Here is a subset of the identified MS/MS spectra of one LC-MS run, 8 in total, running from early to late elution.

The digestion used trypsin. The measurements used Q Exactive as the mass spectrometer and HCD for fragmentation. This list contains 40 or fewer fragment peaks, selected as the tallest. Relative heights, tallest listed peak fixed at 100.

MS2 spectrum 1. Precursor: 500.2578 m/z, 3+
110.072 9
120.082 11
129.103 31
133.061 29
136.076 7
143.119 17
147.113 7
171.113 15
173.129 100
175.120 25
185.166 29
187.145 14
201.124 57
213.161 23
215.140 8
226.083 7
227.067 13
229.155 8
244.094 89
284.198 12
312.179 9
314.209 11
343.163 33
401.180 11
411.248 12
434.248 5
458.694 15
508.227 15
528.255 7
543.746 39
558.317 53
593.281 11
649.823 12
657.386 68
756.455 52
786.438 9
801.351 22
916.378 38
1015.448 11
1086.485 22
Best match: TVLVAVDGSEHSER
Conf.: confident, 99%
Ions assigned: 110.072: immonium H, 143.119: internal VA-CO, 171.113: internal VA, 173.129: a2, 175.120: y1, 185.166: internal VL-CO, 201.124: b2, 213.161: internal VL, 284.198: internal LVA, 314.209: b3, 343.163: internal AVDG, 401.180: y7^2+, 458.694: y8^2+, 508.227: y9^2+, 528.255: y4, 543.746: y10^2+, 593.281: y11^2+, 649.823: y12^2+, 801.351: y7, 916.378: y8, 1015.448: y9, 1086.485: y10

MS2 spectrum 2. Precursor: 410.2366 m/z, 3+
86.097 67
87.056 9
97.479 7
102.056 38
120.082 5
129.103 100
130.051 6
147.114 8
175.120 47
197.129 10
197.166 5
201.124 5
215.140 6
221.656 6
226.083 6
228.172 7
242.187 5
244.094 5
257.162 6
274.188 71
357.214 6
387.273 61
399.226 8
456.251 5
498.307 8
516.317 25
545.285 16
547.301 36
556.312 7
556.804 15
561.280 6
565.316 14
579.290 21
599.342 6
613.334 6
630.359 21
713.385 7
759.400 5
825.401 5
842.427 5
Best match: VKELENELVR
Conf.: confident, 99%
Ions assigned: 86.097: immonium L/I, 87.056: immonium N, 102.056: immonium E, 175.120: y1, 226.083: internal EN-H2O, 228.172: b2, 244.094: internal EN, 257.162: y2-NH3, 274.188: y2, 357.214: b3, 387.273: y3, 456.251: internal NELV, 498.307: y4-H2O, 516.317: y4, 556.312: y9-H2O^2+, 556.804: y9-NH3^2+, 565.316: y9^2+, 599.342: b5, 613.334: y5-NH3, 630.359: y5, 713.385: b6, 759.400: y6, 825.401: b7-NH3, 842.427: b7

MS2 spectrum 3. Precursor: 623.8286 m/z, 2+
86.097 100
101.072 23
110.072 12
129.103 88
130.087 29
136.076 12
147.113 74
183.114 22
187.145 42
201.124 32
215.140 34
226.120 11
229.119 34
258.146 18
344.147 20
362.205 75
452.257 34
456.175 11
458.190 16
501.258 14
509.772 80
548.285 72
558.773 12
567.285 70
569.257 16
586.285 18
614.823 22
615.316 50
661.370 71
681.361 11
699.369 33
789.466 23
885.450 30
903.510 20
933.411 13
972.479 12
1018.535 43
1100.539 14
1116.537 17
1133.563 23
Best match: LDDNKLWSQK
Conf.: confident, 99%
Ions assigned: 86.097: immonium L/I, 101.072: immonium Q, 129.103: y1-H2O, 130.087: y1-NH3, 147.113: y1, 201.124: a2, 229.119: b2, 258.146: y2-NH3, 344.147: b3, 362.205: y3, 452.257: y7^2+, 458.190: b4, 501.258: y8-NH3^2+, 509.772: y8^2+, 548.285: y4, 558.773: y9-NH3^2+, 567.285: y9^2+, 569.257: b5-NH3, 586.285: b5, 614.823: prec-H2O^2+, 615.316: prec-NH3^2+, 661.370: y5, 681.361: b6-H2O, 699.369: b6, 789.466: y6, 885.450: b7, 903.510: y7, 972.479: b8, 1018.535: y8, 1100.539: b9, 1116.537: y9-NH3, 1133.563: y9

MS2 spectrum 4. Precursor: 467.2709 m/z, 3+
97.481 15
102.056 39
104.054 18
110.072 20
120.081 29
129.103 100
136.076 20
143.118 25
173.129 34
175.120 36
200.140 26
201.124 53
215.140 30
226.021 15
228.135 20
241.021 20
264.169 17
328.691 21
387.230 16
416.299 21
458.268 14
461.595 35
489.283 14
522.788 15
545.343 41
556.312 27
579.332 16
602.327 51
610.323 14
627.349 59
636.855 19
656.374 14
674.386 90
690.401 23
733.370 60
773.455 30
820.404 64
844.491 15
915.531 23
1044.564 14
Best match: KNEIIQEELRK
Conf.: confident, 98%
Ions assigned: 102.056: immonium E, 129.103: y1-H2O, 200.140: y3-NH3^2+, 264.169: y4-H2O^2+, 328.691: y5-H2O^2+, 416.299: y3, 458.268: y7^2+, 461.595: prec-NH3^3+, 545.343: y4, 579.332: y9^2+, 627.349: b10^2+, 656.374: y5-H2O, 674.386: y5, 915.531: y7

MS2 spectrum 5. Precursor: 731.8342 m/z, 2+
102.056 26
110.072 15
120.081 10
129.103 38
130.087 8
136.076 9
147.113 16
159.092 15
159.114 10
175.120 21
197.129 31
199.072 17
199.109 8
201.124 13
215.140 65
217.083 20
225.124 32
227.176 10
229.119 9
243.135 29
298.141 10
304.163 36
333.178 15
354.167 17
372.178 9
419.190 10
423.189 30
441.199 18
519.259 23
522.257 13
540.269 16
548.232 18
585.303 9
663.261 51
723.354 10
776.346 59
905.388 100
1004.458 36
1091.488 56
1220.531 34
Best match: ELESVEIDEDER
Conf.: confident, 99%
Ions assigned: 102.056: a1, 175.120: y1, 199.072: internal ES-H2O, 201.124: internal VE-CO, 215.140: a2, 217.083: internal ES, 225.124: b2-H2O, 229.119: internal VE, 243.135: b2, 304.163: y2, 354.167: b3-H2O, 372.178: b3, 419.190: y3, 441.199: b4-H2O, 540.269: b5-H2O, 548.232: y4, 663.261: y5, 776.346: y6, 905.388: y7, 1004.458: y8, 1091.488: y9, 1220.531: y10

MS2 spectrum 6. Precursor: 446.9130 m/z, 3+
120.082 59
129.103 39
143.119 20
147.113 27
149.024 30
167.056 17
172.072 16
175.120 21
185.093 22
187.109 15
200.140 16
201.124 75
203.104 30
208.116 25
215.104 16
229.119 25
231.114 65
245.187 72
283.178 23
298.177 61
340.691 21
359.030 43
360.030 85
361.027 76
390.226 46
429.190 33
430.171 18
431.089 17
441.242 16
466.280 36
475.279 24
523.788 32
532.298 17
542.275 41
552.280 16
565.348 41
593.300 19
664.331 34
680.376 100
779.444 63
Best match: QFNGIVDVYRK
Conf.: confident, 99%
Ions assigned: 120.082: immonium F, 129.103: y1-H2O, 147.113: y1, 172.072: internal NG, 187.109: internal VD-CO, 215.104: internal VD, 283.178: y4^2+, 340.691: y5^2+, 390.226: y6^2+, 429.190: b4-H2O, 430.171: b4-NH3, 466.280: y3, 475.279: y8^2+, 523.788: y9-NH3^2+, 532.298: y9^2+, 542.275: b5-H2O, 565.348: y4, 680.376: y5, 779.444: y6

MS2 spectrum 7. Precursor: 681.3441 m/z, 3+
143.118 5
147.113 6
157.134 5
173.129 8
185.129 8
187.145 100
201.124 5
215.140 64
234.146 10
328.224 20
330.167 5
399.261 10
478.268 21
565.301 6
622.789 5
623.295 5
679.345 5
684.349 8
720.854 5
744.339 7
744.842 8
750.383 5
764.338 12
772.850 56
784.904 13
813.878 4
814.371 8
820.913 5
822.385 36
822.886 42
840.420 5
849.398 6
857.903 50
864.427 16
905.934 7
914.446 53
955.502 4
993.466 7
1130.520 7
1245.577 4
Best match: TLLAVGGWNHENANSPFSK
Conf.: confident, 99%
Ions assigned: 147.113: y1, 157.134: internal LA-CO, 185.129: internal LA, 187.145: a2, 215.140: b2, 234.146: y2, 328.224: b3, 399.261: b4, 478.268: y4, 565.301: y5, 622.789: y11^2+, 623.295: y11^2+ 13C, 679.345: y6, 744.339: y13^2+, 744.842: y13^2+ 13C, 750.383: y7, 764.338: y14-NH3^2+, 772.850: y14^2+, 813.878: y15-NH3^2+, 822.385: y15^2+, 822.886: y15^2+ 13C, 849.398: y16-NH3^2+, 857.903: y16^2+, 864.427: y8, 905.934: y17-NH3^2+, 914.446: y17^2+, 993.466: y9, 1130.520: y10

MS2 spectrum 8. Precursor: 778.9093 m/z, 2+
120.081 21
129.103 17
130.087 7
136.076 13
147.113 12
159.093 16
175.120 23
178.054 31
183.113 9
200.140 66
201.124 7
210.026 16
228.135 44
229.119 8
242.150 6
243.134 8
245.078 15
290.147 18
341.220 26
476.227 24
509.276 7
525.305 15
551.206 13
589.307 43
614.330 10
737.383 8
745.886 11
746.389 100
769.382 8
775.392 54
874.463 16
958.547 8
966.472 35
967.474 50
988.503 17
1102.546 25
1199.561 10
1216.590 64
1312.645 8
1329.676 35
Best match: NLLNNNVWLWDR
Conf.: confident, 99%
Ions assigned: 159.093: immonium W, 175.120: y1, 200.140: a2, 228.135: b2, 290.147: y2, 341.220: b3, 476.227: y3, 589.307: y4, 775.392: y5, 874.463: y6, 988.503: y7, 1102.546: y8, 1199.561: y9-NH3, 1216.590: y9, 1312.645: y10-NH3, 1329.676: y10